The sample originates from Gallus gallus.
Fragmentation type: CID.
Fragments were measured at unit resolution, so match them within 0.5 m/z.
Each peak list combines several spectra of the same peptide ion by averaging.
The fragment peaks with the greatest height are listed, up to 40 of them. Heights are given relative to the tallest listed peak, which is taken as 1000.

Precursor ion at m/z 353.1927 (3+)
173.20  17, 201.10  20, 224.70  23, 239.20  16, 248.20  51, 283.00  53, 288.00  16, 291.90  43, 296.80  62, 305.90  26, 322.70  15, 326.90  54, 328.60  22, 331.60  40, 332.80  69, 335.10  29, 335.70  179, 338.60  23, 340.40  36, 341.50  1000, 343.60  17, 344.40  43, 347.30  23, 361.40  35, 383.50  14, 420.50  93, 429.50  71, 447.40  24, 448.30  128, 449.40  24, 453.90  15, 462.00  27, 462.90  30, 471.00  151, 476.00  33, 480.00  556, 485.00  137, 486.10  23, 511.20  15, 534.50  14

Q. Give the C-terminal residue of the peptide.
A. Lysine [K].

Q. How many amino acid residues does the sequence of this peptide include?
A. 10 amino acid residues.

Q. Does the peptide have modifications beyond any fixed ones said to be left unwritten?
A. None to report.

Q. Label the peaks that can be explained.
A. {"248.20": "y2 +TK", "448.30": "y4 +SI", "480.00": "y9++", "420.50": "y8-H2O++", "471.00": "y9-H2O++", "449.40": "y4 isotope"}

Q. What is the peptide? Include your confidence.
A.
  VTHNGTSITK	confident